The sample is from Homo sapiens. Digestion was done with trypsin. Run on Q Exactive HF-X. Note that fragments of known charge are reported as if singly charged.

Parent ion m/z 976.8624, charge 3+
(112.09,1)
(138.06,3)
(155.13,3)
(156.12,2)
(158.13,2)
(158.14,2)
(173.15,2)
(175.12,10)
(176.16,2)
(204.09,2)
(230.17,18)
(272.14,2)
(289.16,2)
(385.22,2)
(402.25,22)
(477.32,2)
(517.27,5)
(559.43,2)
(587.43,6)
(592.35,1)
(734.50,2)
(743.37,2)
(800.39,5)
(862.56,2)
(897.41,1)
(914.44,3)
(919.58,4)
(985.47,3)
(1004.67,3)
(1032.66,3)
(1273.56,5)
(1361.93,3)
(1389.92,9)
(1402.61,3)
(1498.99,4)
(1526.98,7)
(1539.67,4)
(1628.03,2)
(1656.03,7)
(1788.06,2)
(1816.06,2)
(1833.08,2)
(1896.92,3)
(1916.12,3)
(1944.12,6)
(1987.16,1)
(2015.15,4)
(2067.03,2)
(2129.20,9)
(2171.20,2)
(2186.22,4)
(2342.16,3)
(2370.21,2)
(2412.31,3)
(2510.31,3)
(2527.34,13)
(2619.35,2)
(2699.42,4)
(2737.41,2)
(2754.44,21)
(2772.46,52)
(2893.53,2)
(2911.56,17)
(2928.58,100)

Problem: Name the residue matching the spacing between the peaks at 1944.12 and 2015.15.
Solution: The gap is 71.03, which matches alanine (A), residue mass 71.04.

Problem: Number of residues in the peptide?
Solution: A total of 19 residues.

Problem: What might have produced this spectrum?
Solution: [+229.1629]-K[+229.1629]FQGIK[+229.1629]HEC[+57.0215]QANGPEDLNR (99%)

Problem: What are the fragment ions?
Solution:
  112.09 imm. R-NH3
  175.12 y1
  230.17 cleaved tag
  272.14 y2-NH3
  289.16 y2
  385.22 y3-NH3
  402.25 y3
  517.27 y4
  559.43 a1
  587.43 b1
  734.50 b2
  743.37 y6
  800.39 y7
  862.56 b3
  897.41 y8-NH3
  914.44 y8
  919.58 b4
  985.47 y9
  1004.67 a5
  1032.66 b5
  1273.56 y11
  1361.93 a6
  1389.92 b6
  1402.61 y12
  1498.99 a7
  1526.98 b7
  1539.67 y13
  1628.03 a8
  1656.03 b8
  1788.06 a9
  1816.06 b9
  1896.92 y14
  1916.12 a10
  1944.12 b10
  1987.16 a11
  2015.15 b11
  2067.03 y16
  2129.20 b12
  2186.22 b13
  2342.16 y18
  2412.31 b15
  2510.31 b16-NH3
  2527.34 b16
  2928.58 precursor

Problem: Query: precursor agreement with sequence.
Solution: Against the calculated m/z of 976.8621, the error is +0.3 ppm.

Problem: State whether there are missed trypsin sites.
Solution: Yes; the enzyme missed 2, after K1 and K6.

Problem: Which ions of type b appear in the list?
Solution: b1, b2, b3, b4, b5, b6, b7, b8, b9, b10, b11, b12, b13, b15 and b16.

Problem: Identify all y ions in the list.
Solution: y1, y2, y3, y4, y6, y7, y8, y9, y11, y12, y13, y14, y16 and y18.